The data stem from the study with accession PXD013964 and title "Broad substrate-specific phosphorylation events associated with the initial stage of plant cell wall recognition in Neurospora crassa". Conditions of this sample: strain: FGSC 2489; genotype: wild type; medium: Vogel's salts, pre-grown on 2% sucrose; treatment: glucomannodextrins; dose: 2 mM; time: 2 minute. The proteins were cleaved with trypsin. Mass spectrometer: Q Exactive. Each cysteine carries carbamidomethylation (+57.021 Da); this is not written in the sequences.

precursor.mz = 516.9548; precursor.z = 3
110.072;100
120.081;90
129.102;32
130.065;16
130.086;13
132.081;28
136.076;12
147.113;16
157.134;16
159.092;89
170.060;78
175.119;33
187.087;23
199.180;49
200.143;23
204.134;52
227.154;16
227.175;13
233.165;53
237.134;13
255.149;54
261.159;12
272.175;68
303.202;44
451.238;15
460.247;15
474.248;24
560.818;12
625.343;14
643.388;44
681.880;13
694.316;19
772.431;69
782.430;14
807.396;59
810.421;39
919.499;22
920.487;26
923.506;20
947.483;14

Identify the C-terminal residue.
The residue is lysine (K).

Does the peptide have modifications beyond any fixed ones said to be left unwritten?
No modifications to list.

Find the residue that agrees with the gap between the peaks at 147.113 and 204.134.
The gap equals 57.021 and corresponds to glycine (G), which has a residue mass of 57.021.

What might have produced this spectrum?
WIEGARPWLHVGK [99%]

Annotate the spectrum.
imm(H) 110.072, y1-H2O 129.102, y1-NH3 130.086, y1 147.113, imm(W) 159.092, y2 204.134, a2 272.175, y3 303.202, y10++ 560.818, y11++ 625.343, y12++ 681.880, a7 782.430, b7 810.421

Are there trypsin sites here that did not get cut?
No missed sites.

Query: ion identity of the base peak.
That's imm(H) at m/z 110.072, in other words the immonium ion of histidine.

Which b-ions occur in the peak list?
b7.

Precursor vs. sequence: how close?
Theoretical m/z 516.9526; mass error +4.2 ppm.